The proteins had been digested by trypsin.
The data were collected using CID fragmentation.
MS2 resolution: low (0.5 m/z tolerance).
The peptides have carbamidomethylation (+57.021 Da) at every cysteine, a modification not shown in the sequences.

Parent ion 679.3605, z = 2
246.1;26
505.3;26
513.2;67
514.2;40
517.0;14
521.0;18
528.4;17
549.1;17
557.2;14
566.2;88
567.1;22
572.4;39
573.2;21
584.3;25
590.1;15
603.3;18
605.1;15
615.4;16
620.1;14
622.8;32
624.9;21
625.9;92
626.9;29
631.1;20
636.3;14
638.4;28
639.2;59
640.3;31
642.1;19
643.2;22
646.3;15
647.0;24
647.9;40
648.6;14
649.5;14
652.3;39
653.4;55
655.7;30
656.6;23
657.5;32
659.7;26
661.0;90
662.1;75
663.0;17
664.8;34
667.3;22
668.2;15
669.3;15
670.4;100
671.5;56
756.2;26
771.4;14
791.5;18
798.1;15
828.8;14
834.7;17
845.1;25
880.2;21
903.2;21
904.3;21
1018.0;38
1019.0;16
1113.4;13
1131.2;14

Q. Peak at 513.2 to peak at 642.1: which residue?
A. The observed gap, 128.9, agrees with the residue mass of glutamate (E), 129.0.

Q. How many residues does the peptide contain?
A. Length: 12 residues.

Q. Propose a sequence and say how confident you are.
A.
1. LLLDM[+15.9949]NEPAVAR	very strong

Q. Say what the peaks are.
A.
670.4  p-H2O++
566.2  y10++
513.2  y5+
1018.0  y9+
622.8  y11++
756.2  y7+
246.1  y2+
845.1  b7+
903.2  y8+
642.1  y6+
1019.0  y9+ iso1
1113.4  y10-H2O+

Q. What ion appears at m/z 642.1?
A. The signal at m/z 642.1 is annotated y6+: the last 6 residues (EPAVAR), charge 1+.

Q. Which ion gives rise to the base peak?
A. The peak at m/z 670.4 belongs to p-H2O++, i.e. the whole peptide after loss of water.

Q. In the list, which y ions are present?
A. y2, y5, y6, y7, y8, y9, y10 and y11.

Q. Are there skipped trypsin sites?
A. Count: 0.